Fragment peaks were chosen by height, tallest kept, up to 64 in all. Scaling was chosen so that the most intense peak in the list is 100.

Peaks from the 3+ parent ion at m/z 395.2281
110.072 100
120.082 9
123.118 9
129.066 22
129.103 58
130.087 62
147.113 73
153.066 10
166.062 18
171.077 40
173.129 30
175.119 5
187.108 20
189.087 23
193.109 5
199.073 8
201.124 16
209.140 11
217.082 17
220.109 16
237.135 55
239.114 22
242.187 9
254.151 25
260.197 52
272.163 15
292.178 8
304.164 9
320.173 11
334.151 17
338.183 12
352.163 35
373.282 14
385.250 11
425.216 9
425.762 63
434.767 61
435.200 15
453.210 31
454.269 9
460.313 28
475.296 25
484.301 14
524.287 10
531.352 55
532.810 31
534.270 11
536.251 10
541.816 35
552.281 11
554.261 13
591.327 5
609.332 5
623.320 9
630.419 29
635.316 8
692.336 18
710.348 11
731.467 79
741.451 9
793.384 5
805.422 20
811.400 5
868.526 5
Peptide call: TDVHTVASLLK (0.99)
Elemental formula: C52H90N14O17
Calculated mass: 1182.6608 Da
Mass error: +1.4 ppm
Matched intensity: 79%
Ions assigned:
110.072 100 H immonium
120.082 9 unassigned
123.118 9 unassigned
129.066 22 unassigned
129.103 58 y1-H2O+
130.087 62 y1-NH3+
147.113 73 y1+
153.066 10 unassigned
166.062 18 unassigned
171.077 40 unassigned
173.129 30 internal-TV-CO
175.119 5 unassigned
187.108 20 unassigned
189.087 23 a2+
193.109 5 unassigned
199.073 8 b2-H2O+
201.124 16 internal-TV
209.140 11 internal-VH-CO
217.082 17 b2+
220.109 16 unassigned
237.135 55 internal-VH
239.114 22 internal-HT
242.187 9 y2-H2O+
254.151 25 internal-TVA-H2O
260.197 52 y2+
272.163 15 internal-TVA
292.178 8 unassigned
304.164 9 unassigned
320.173 11 internal-VHT-H2O
334.151 17 unassigned
338.183 12 internal-VHT
352.163 35 internal-DVH
373.282 14 y3+
385.250 11 unassigned
425.216 9 a4+
425.762 63 y8-H2O++
434.767 61 y8++
435.200 15 b4-H2O+
453.210 31 b4+
454.269 9 unassigned
460.313 28 y4+
475.296 25 y9-H2O++
484.301 14 y9++
524.287 10 unassigned
531.352 55 y5+
532.810 31 y10-H2O++
534.270 11 unassigned
536.251 10 b5-H2O+
541.816 35 y10++
552.281 11 unassigned
554.261 13 b5+
591.327 5 unassigned
609.332 5 unassigned
623.320 9 unassigned
630.419 29 y6+
635.316 8 b6-H2O+
692.336 18 unassigned
710.348 11 unassigned
731.467 79 y7+
741.451 9 unassigned
793.384 5 b8-H2O+
805.422 20 unassigned
811.400 5 b8+
868.526 5 y8+

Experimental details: organism=Homo sapiens. Fragmentation method: HCD.